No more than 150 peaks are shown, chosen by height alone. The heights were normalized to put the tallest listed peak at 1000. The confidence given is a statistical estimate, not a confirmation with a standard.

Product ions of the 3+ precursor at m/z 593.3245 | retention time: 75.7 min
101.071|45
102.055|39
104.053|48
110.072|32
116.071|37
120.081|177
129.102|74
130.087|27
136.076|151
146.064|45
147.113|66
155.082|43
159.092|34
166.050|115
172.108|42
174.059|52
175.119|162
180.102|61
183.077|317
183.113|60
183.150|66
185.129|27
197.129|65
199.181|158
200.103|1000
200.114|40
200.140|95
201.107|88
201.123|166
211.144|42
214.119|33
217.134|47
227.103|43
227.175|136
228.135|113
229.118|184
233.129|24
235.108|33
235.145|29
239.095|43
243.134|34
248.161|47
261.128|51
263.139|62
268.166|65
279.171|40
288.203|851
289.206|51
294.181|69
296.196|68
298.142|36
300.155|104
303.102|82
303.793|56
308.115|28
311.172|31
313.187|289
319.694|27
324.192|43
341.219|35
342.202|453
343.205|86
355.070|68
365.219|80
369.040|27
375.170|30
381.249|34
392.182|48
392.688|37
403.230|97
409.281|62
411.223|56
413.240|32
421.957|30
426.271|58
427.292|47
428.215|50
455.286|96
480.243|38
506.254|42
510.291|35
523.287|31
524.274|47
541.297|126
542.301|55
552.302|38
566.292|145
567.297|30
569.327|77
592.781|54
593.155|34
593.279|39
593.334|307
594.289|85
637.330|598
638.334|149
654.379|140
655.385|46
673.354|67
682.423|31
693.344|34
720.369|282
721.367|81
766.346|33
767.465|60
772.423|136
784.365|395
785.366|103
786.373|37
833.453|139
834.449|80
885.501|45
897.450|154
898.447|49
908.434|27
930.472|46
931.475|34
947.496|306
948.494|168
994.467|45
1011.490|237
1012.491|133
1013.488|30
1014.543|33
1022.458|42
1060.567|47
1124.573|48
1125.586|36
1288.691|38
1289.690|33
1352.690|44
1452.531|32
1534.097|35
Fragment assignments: 200.103 (b2), 288.203 (y2), 637.330 (y5), 342.202 (ILD internal), 784.365 (y6), 183.077 (b2-NH3), 947.496 (y8-CH4SO), 313.187 (b3), 720.369 (y6-CH4SO), 1011.490 (y8), 229.118 (LD internal), 948.494 (y8-CH4SO M+1), 201.123 (LD-CO internal), 175.119 (y1), 199.181 (IL-CO internal), 897.450 (y7), 136.076 (Imm-Y), 638.334 (y5 M+1), 566.292 (y4), 654.379 (b6), 833.453 (y7-CH4SO), 227.175 (IL internal), 1012.491 (y8 M+1), 541.297 (b5), 228.135 (IN internal), 785.366 (y6 M+1), 403.230 (y3), 455.286 (ILDL internal), 200.140 (IN-CO internal), 201.107 (b2 M+1), 343.205 (ILD internal M+1), 721.367 (y6-CH4SO M+1), 834.449 (y7-CH4SO M+1), 767.465 (b7), 426.271 (b4), 542.301 (b5 M+1), 261.128 (LM(ox) internal), 289.206 (y2 M+1), 898.447 (y7 M+1), 392.182 (YDL internal), 104.053 (Imm-M), 1124.573 (y9), 524.274 (b5-NH3), 655.385 (b6 M+1), 994.467 (y8-NH3), 101.071 (Imm-Q), 1352.690 (y11), 172.108 (a2), 506.254 (y8++), 1288.691 (y11-CH4SO), 786.373 (y6 M+2), 1125.586 (y9 M+1), 341.219 (LIN internal), 235.108 (AY internal), 1289.690 (y11-CH4SO M+1), 523.287 (b5-H2O), 375.170 (NLM(ox) internal), 1013.488 (y8 M+2), 567.297 (y4 M+1)
Match: AQILDLINLM(ox)AYDLR [0.99]
Modified residues: oxidation on M10
Elemental formula: C79H132N20O24S
Theoretical neutral mass: 1776.9444 Da
Intensity explained: 69%
Bond coverage: 13 of 14
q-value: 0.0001
Cleavage: one end was not made by the enzyme
Order not shown by the fragments: A1-Q2

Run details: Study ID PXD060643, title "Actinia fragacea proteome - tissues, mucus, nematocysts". Biological source: Actinia fragacea. Sample details: extract: SDT buffer protein extract, trypsin digest. Cleaved with trypsin. For these measurements the instrument was Q Exactive HF and fragmentation was done by HCD.